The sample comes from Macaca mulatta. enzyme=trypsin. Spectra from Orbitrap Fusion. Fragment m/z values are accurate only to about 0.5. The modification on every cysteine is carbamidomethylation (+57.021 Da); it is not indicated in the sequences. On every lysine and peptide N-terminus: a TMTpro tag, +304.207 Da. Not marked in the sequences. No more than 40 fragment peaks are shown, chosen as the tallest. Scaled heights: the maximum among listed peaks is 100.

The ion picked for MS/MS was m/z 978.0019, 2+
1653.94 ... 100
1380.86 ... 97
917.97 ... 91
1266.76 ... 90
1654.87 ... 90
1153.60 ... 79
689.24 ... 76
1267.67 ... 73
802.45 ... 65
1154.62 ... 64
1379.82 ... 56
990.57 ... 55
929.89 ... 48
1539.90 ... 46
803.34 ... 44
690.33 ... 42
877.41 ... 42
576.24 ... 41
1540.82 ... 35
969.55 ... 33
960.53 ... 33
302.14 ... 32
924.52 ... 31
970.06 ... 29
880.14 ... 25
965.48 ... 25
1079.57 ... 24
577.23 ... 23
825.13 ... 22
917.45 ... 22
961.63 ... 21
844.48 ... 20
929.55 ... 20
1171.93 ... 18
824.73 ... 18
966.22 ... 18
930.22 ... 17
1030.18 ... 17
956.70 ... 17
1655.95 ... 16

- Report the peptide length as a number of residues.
  Residues: 13.

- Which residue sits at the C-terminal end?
  W, that is, tryptophan.

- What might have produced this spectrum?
  * SEENILYLLCNPW - 99%

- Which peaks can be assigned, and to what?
  302.14 y2 +PW, 576.24 y4 +CN, 689.24 y5 +L, 802.45 y6 +L, 965.48 y7 +Y, 877.41 b5, 990.57 b6 +L, 1153.60 b7 +Y, 1266.76 b8 +L, 1379.82 b9 +L, 1539.90 b10 +C, 1653.94 b11 +N, 690.33 y5 M+1, 803.34 y6 M+1, 1154.62 b7 M+1, 1267.67 b8 M+1, 1540.82 b10 M+1, 1654.87 b11 M+1

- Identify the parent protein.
  Protein-glutamine gamma-glutamyltransferase 4 (TGM4, A0A5F8AHV0), residues 129 to 141.